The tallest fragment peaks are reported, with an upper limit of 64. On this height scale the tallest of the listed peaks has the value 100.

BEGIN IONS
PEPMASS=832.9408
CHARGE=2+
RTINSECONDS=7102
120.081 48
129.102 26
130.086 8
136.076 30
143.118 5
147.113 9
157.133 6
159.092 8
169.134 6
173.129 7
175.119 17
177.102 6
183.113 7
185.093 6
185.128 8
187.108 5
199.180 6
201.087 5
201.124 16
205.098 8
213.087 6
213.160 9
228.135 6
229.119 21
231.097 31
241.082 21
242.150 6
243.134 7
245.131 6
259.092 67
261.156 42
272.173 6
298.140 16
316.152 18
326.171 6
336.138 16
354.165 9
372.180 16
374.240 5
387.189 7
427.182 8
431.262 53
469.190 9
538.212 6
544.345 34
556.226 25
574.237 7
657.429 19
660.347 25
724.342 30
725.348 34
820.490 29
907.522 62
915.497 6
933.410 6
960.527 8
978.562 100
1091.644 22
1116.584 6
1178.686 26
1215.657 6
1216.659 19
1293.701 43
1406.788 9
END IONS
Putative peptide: EEIDSLASYILGLGGK
Est. probability: 0.99
Molecular formula: C74H121N17O26; Matched intensity: 72%; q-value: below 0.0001; Neutral mass: 1663.867 Da; Order not fixed by the main ion series: none
Fragment assignments: 129.102 -> y1-H2O, 130.086 -> y1-NH3, 136.076 -> Imm-Y, 147.113 -> y1, 157.133 -> int(LA-CO), 173.129 -> int(SL-CO), 183.113 -> int(SL-H2O), 185.128 -> int(LA), 187.108 -> y2-NH3, 201.124 -> int(SL), 228.135 -> int(GLG), 229.119 -> int(ID), 231.097 -> a2, 241.082 -> b2-H2O, 243.134 -> int(EI), 259.092 -> b2, 261.156 -> y3, 298.140 -> int(IDS-H2O), 316.152 -> int(IDS), 354.165 -> b3-H2O, 372.180 -> b3, 374.240 -> y4, 387.189 -> int(DSLA), 431.262 -> y5, 469.190 -> b4-H2O, 544.345 -> y6, 556.226 -> b5-H2O, 574.237 -> b5, 657.429 -> y7, 820.490 -> y8, 907.522 -> y9, 978.562 -> y10, 1091.644 -> y11, 1178.686 -> y12, 1293.701 -> y13, 1406.788 -> y14

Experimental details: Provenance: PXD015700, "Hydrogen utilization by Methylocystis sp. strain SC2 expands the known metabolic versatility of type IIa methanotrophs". The sample material stems from Methylocystis hydrogenophila. Conditions of this sample: strain: SC2; material: cells. Protease: trypsin. Tandem mass spectra were obtained on Q Exactive.